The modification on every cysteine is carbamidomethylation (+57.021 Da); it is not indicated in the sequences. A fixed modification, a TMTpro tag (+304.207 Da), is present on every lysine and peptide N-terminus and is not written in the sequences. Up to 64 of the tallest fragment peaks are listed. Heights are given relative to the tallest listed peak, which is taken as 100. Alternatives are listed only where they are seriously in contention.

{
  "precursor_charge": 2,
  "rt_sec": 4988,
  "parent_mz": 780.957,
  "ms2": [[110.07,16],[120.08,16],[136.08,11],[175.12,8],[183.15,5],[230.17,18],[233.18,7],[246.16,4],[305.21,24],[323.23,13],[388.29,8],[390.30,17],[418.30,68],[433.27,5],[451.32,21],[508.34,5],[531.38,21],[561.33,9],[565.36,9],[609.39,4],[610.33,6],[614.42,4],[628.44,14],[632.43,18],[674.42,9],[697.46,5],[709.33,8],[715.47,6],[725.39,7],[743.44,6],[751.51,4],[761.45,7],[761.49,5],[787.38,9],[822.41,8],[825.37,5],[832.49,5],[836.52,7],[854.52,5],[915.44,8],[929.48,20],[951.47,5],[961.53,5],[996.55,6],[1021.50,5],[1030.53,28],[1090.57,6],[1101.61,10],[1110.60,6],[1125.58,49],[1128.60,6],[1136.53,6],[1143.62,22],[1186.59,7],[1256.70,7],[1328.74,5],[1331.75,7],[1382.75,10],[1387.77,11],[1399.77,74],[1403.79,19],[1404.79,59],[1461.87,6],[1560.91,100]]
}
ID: LLTFGCNK
Certainty: very strong, 99%
Modified residues: only the fixed ones | Chemical formula: C58[13C]14H119N13[15N]4O18S | Theoretical neutral mass: 1559.8991 Da | Intensity explained: 44% | Cleavages seen: 6 of 7 | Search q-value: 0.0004
Fragment assignments:
immonium F: 120.08
intact tag: 305.21
a1: 390.30
b1: 418.30
y1: 451.32
b2: 531.38
y2: 565.36
b3-H2O: 614.42
b3: 632.43
y3: 725.39
b4-H2O: 761.49
b5: 836.52
y5: 929.48
b6: 996.55
y6: 1030.53
b7: 1110.60
y7: 1143.62
prec: 1560.91

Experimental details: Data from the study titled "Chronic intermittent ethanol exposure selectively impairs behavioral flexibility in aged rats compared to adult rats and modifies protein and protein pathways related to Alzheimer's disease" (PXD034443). Species: Rattus norvegicus. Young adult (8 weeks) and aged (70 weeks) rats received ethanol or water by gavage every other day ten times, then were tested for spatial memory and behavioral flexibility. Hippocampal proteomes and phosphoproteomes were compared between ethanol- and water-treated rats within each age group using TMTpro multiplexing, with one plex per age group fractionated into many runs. Sample conditions: material: hippocampus; time: young adult (8 weeks old at start); tmt mix: ethanol gavage and water gavage rats; fraction: 1. The digestion used trypsin. The experiment used Q Exactive HF as its mass spectrometer.